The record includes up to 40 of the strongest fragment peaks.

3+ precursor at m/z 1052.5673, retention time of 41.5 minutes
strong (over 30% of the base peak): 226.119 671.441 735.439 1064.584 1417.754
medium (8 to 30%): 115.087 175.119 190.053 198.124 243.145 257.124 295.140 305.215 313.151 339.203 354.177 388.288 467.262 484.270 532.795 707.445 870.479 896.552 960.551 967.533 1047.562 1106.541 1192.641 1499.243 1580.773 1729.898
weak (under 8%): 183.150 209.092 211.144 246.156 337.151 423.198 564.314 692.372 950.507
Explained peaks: y1 at 175.119, y2 at 246.156, y8 at 870.479, y9 at 967.533, y9++ at 484.270, y10 at 1064.584, y10++ at 532.795, y11 at 1192.641, y13 at 1417.754, y16 at 1729.898, b1 at 190.053, b3 at 735.439, b5 at 960.551, y9-NH3 at 950.507, y10-NH3 at 1047.562, b3-CH4SO at 671.441, b5-CH4SO at 896.552, a3 at 707.445, internal-PL-CO at 183.150, internal-PQ-CO at 198.124, internal-PL at 211.144, internal-PQ at 226.119, internal-QQ at 257.124, internal-QPS-H2O at 295.140, internal-QPS at 313.151, internal-QPL at 339.203, internal-QQP at 354.177, internal-QPLQ at 467.262, internal-PQPLQ at 564.314, internal-PQPLQQ at 692.372, cleaved tag at 305.215
Shortlist:
- (ac)-M(ox)LK(tmtpro)PQPLQQPSQPQQPPPTQQAVAR | good, 90%
Modified residues: acetylation on the N-terminus, oxidation on M1 and a TMTpro tag on K3
Calculated mass: 3154.6882 Da
Share of listed intensity explained: 87%
Bonds covered: 11 of 24
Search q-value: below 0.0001
Source protein: Ataxin-2-like protein (ATXN2L, Q8WWM7)
Protein positions: 1-25
Taxon: Homo sapiens
Precursor neutral mass: 3154.680 Da
Order not fixed by the main ion series: L2-K3, P4-Q5, P6-Q9, P10-Q12, P13-Q14, P18-V23

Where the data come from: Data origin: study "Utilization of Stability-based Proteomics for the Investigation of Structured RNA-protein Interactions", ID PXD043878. The biological source of the sample is Homo sapiens. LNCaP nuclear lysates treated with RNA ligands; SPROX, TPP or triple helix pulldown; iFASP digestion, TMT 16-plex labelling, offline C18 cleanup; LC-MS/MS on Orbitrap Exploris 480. Sample details: strain: LNCaP; material: nuclear lysate. The peptides result from digestion with trypsin. The peptide ions were fragmented by HCD; the mass spectrometer was Orbitrap Exploris 480.